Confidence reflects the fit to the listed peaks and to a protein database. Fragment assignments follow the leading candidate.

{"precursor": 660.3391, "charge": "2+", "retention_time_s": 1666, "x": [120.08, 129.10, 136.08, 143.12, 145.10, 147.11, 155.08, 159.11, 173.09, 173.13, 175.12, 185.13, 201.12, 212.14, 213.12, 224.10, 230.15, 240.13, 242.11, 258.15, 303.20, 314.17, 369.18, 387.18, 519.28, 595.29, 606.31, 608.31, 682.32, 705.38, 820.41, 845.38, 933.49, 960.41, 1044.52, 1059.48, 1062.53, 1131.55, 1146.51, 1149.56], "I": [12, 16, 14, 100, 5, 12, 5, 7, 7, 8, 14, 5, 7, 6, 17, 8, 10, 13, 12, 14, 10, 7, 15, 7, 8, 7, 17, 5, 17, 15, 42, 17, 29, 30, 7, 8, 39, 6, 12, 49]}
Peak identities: 147.11 = y1, 303.20 = y3, 519.28 = y5, 606.31 = y6, 705.38 = y7, 820.41 = y8, 933.49 = y9, 1062.53 = y10, 1149.56 = y11, 258.15 = b2, 129.10 = y1-H2O, 1044.52 = y10-H2O, 1131.55 = y11-H2O, 240.13 = b2-H2O, 369.18 = b3-H2O, 143.12 = a1, 230.15 = a2
Rank 1: [+57.0215]-LSEIDVSSEGVK
Reliability: 55%
Observed mass: 1318.664 Da

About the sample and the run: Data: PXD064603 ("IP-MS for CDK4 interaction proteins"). The sample was obtained from Homo sapiens. Flag immunoprecipitation-mass spectrometry was used to find proteins that interact with CDK4, seeking deubiquitinases that control CDK4 stability. HEK-293T cells were transfected with Flag-tagged CDK4 or an empty Flag vector and the anti-Flag pull-downs were compared. The peptides come from proteins digested with trypsin. The instrument was Orbitrap Fusion Lumos, and the fragmentation method was HCD.